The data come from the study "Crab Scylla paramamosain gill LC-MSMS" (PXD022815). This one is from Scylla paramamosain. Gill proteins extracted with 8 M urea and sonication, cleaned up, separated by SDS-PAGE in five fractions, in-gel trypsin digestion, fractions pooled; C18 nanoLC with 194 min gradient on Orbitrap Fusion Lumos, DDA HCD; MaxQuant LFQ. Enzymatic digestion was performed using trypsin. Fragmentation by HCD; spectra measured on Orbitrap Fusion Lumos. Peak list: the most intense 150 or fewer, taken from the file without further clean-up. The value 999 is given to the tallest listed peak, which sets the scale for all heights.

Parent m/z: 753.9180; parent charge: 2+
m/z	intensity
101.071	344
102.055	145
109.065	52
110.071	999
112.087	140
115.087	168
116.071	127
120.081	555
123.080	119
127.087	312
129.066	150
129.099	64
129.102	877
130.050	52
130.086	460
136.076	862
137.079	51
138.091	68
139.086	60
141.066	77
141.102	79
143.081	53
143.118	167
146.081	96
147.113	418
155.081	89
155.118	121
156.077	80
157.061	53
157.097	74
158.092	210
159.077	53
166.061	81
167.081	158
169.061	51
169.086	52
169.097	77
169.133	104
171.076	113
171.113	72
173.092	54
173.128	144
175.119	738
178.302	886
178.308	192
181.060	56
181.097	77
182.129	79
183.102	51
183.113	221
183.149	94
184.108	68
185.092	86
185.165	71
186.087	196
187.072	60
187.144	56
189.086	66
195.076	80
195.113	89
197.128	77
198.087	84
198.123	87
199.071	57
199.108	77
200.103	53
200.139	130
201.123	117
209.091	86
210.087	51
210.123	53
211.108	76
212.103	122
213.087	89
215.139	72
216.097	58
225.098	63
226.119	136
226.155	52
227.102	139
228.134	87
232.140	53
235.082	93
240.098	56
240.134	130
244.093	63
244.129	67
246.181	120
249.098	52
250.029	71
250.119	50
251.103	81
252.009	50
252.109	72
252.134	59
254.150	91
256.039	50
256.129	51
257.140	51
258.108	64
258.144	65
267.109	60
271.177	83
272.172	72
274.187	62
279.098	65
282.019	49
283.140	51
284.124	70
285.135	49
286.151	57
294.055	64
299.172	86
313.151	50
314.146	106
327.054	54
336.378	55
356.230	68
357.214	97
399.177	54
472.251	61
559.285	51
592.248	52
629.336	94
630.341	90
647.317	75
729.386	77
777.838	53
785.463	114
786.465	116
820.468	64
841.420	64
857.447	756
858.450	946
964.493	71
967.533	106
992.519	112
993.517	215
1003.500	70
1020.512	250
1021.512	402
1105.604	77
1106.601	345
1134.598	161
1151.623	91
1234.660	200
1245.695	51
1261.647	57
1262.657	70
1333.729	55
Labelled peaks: 147.113 (y1), 246.181 (y2), 129.066 (b2), 186.087 (b3), 299.172 (b4), 629.336 (b7), 857.447 (b9), 1020.512 (b10), 1261.647 (b12), 129.102 (y1-H2O), 130.086 (y1-NH3), 356.230 (y3-H2O), 357.214 (y3-NH3), 101.071 (a2), 158.092 (a3), 271.177 (a4), 992.519 (a10), 240.134 (internal GLS-H2O), 258.144 (internal GLS), 472.251 (internal SRLD), 112.087 (imm R-NH3), 136.076 (imm Y), 137.079 (imm Y M+1), 1262.657 (b12 M+1)
Likeliest peptide: GAGLSSRLDYIQVK
Confidence: 0.99
Modifications: none
Chemical formula: C66H111N19O21
Error: +0.8 ppm
Intensity explained: 28%
Bond coverage: 8 of 13
Organism: Scylla paramamosain
Order taken from the database: G1-A2, S5-R7, L8-D9, I11-Q12